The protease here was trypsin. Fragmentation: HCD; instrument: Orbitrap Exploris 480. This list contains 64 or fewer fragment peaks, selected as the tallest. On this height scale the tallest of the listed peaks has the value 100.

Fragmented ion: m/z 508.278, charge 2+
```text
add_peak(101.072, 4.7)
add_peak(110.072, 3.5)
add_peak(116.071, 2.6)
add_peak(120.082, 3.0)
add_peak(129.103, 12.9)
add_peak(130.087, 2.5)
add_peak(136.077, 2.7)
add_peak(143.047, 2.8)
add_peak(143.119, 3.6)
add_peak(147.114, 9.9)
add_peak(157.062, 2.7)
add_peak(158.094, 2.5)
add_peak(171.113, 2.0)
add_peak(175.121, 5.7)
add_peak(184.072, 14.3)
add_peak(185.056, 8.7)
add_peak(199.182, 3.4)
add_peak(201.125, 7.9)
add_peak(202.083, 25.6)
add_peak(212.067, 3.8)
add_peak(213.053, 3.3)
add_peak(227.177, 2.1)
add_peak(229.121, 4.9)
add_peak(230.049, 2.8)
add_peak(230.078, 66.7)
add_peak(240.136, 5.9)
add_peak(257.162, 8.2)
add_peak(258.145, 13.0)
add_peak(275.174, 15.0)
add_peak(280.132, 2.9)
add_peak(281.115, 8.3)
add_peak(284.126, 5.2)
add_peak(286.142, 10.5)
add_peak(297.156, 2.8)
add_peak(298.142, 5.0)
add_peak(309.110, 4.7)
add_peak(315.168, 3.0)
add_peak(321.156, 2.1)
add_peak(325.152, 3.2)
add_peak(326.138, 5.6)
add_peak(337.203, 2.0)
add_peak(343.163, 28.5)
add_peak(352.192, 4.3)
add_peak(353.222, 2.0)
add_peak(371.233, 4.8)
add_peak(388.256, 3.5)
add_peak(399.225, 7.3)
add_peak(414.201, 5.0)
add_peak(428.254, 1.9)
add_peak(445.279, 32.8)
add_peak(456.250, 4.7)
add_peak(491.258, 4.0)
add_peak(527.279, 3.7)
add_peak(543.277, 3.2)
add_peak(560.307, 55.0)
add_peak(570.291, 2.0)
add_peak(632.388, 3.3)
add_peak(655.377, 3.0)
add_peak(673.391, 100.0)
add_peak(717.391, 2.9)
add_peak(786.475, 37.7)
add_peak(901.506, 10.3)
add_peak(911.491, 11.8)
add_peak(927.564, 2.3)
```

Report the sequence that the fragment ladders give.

For the precursor at m/z 508.278 in charge state 2+, the neutral mass is 1014.541 Da.

Stepping through the y ions from the C-terminus, beginning from water plus a proton (19.018):
y1 147.114: +128.096 = K
y2 275.174: +128.060 = Q
y3 388.256: +113.082 = L/I
y4 445.279: +57.023 = G
y5 560.307: +115.028 = D
y6 673.391: +113.084 = L/I
y7 786.475: +113.084 = L/I
y8 901.506: +115.031 = D
Remaining mass between the last y ion and MH+: 114.04 = N

b ladder, starting at 1.007 for a proton, read from the N-terminus:
b2 230.078: +229.071 = a gap (could be D + N, in either order)
b3 343.163: +113.085 = L/I
b4 456.250: +113.087 = L/I

The matched peptide is NDIIDGLQK, calculated mass 1014.535 Da. These steps cannot tell L from I.

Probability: 0.99
Explained peaks:
101.072	Q immonium
129.103	y1-H2O
130.087	y1-NH3
143.119	int. GL-CO
147.114	y1
171.113	int. GL
199.182	int. II-CO
201.125	int. DI-CO
202.083	a2
212.067	b2-H2O
213.053	b2-NH3
227.177	int. II
229.121	int. DI
230.078	b2
257.162	y2-H2O
258.145	y2-NH3
275.174	y2
286.142	int. IDG
315.168	a3
325.152	b3-H2O
326.138	b3-NH3
337.203	y6++
343.163	b3
371.233	y3-NH3
388.256	y3
399.225	int. IIDG
414.201	int. DGLQ
428.254	y4-NH3
445.279	y4
456.250	b4
543.277	y5-NH3
560.307	y5
655.377	y6-H2O
673.391	y6
786.475	y7
901.506	y8